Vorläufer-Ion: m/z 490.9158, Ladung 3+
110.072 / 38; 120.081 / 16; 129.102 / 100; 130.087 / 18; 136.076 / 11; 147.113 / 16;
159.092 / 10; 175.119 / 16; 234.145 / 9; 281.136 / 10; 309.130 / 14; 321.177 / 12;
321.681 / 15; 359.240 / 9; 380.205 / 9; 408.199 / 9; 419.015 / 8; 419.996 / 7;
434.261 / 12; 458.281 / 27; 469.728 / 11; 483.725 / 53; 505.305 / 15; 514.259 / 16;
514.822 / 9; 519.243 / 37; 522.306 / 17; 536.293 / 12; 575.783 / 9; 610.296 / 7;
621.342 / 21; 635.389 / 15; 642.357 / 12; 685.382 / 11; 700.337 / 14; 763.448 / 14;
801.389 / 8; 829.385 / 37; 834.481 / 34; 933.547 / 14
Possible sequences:
1. VREEWEHAISSK (0.99)
Calculated monoisotopic mass: 1469.7263 Da
Precursor error: -0.5 ppm
Bonds covered: 8 of 11
Taxon: Mus musculus
Measured neutral mass: 1469.726 Da
Residues whose order the peaks leave open: V1-E4
Annotation: 147.113 is y1; 234.145 is y2; 321.177 is y3; 434.261 is y4; 505.305 is y5; 642.357 is y6; 321.681 is y6^2; 514.259 is b4; 700.337 is b5; 829.385 is b6; 483.725 is b7^2; 519.243 is b8^2; 575.783 is b9^2; 129.102 is y1-H2O; 130.087 is y1-NH3; 120.081 is b2-NH3^2; 610.296 is b10-H2O^2; 801.389 is a6; 110.072 is Imm-H; 159.092 is Imm-W

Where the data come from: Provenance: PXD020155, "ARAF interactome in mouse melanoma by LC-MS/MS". Source organism: Mus musculus. The sample: strain: NRAS-mutated mouse melanoma cells; material: cultured melanoma cells; medium: HAM F-12 with 10% fetal bovine serum; extract: anti-ARAF immunoprecipitation, on-bead tryptic digest. Digested with trypsin. The peptide ions were fragmented by HCD; the mass spectrometer was Q Exactive HF-X.